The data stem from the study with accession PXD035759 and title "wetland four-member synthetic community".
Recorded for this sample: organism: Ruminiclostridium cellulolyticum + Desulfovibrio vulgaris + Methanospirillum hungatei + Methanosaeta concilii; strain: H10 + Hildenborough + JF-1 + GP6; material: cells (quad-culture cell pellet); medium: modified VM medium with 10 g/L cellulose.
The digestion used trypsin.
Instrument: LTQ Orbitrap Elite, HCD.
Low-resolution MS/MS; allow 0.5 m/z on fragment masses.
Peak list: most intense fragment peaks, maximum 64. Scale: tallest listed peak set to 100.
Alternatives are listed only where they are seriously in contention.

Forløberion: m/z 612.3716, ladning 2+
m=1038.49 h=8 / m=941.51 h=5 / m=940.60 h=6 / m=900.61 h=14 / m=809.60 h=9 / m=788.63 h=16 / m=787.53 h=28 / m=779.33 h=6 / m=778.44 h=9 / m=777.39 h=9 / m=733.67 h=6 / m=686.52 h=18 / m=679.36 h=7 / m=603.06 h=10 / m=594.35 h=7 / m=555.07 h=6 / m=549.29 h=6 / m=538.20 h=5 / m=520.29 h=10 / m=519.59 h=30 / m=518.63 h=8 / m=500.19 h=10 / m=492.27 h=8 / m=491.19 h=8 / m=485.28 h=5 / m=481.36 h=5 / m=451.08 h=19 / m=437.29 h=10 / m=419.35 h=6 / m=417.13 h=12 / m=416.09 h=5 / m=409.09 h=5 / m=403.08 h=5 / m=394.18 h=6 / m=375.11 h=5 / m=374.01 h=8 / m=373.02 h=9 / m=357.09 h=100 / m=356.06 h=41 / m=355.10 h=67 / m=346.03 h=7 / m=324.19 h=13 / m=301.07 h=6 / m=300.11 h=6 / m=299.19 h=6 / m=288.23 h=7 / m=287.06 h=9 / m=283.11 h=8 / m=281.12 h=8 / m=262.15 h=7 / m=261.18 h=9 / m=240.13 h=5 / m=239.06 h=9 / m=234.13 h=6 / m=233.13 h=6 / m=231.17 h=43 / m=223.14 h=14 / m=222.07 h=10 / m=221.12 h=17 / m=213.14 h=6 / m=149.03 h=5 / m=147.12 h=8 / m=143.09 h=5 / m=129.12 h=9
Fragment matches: y1 +K (147.12), y3 +PL (357.09), y4 +K (485.28), y6 +SN (686.52), y7 +T (787.53), y8 +L (900.61), y8^2 (451.08), b3 +(-17.03)-QIV (324.19), b4 +L (437.29), y1-H2O (129.12), b4-H2O (419.35), b5-H2O (520.29), y7 M+1 (788.63)
Peptide matches:
  (-17.03)-QIVLTSNKPLK (prob. 0.99)
Mods: cyclisation to pyroglutamate on the N-terminus
Calculated mass: 1222.7285 Da
Precursor mass error: +0.1 ppm
Explained intensity: 33%
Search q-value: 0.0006
Protein's organism: Ruminiclostridium cellulolyticum
Order not fixed by the main ion series: Q1-V3, S6-N7, P9-L10